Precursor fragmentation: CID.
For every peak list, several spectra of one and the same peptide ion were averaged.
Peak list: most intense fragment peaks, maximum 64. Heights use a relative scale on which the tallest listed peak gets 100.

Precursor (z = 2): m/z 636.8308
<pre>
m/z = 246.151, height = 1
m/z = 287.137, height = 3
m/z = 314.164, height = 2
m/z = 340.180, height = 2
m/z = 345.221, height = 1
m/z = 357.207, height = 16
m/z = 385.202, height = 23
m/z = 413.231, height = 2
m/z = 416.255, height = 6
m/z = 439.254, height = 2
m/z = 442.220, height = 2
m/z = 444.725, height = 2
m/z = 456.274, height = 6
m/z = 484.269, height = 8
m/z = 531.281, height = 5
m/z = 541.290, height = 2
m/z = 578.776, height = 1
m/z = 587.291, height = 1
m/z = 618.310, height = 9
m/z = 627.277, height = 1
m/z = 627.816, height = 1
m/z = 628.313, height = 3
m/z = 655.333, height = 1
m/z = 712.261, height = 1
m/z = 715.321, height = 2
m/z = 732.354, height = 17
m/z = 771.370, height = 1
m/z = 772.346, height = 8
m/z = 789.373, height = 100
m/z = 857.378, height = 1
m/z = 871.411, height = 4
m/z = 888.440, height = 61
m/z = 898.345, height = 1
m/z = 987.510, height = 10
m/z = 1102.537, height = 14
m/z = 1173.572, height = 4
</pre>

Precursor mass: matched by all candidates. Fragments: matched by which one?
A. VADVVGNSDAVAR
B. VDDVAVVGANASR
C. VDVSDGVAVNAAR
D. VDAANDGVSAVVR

A.

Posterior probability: 99%
Peak labels:
- y8, 789.373
- y9, 888.440
- b4, 385.202
- y7, 732.354
- a4, 357.207
- y11, 1102.537
- y10, 987.510
- y6, 618.310
- y8-NH3, 772.346
- b5, 484.269
- a5, 456.274
- y4, 416.255
- y5, 531.281
- y9-NH3, 871.411
- y12, 1173.572
- parent-NH3++, 628.313
- y9++, 444.725
- y7-NH3, 715.321
- internal DVV, 314.164
- b6, 541.290
- parent-H2O++, 627.816
- y8-H2O, 771.370
- b9, 857.378
- y12++, 587.291
- y3, 345.221
- y2, 246.151
- y12-NH3++, 578.776
- b7, 655.333